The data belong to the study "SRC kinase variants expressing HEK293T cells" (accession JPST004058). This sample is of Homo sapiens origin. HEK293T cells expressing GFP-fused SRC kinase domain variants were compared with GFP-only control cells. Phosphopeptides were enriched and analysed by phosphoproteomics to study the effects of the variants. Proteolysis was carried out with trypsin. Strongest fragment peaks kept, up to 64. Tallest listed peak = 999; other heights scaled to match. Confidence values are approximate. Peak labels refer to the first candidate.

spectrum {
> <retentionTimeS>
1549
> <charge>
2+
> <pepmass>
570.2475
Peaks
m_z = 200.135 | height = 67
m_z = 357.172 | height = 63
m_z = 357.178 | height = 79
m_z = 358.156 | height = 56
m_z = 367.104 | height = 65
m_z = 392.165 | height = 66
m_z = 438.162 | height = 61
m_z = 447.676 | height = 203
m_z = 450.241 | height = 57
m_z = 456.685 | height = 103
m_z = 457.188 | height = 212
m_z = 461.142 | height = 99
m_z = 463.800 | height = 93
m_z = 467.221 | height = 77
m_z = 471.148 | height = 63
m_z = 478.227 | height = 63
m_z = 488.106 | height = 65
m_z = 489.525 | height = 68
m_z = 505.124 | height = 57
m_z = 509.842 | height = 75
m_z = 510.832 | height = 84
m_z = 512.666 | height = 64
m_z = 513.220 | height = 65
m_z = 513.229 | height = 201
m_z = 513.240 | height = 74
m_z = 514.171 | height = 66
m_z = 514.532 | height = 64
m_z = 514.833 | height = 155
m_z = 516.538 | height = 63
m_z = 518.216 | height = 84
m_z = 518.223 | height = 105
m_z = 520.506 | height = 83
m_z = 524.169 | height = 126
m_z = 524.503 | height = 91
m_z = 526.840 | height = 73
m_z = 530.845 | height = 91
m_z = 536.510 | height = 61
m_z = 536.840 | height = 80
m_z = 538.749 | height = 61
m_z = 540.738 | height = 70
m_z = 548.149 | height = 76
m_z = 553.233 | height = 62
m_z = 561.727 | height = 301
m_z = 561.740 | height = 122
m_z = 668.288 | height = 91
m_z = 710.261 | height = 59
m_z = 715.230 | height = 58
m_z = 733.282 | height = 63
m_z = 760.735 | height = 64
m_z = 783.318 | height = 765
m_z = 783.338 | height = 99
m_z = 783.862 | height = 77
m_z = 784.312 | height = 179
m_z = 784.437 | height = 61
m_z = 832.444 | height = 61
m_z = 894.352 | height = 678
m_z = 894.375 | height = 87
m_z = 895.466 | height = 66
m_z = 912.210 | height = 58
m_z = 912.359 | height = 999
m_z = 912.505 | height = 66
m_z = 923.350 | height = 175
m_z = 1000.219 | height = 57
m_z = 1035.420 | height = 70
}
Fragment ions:
357.178	b3
392.165	y5 2+
447.676	y6-H2O 2+
456.685	y6 2+
488.106	int. EDY[+79.9663]
513.229	y7 2+
561.740	prec-NH3 2+
668.288	y4
715.230	b5
783.318	y5
894.352	y6-H2O
912.359	y6
Likeliest peptide: NIEDY[+79.9663]IHR
P(correct): 99%
Modifications: phosphorylation on Y5; Molecular formula: C46H71N14O18P; Mass error: -0.3 ppm; Intensity explained: 44%; Backbone bonds with an ion: 5 of 7; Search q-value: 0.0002; Source protein: Probable ATP-dependent RNA helicase DDX23 (DDX23, Q9BUQ8)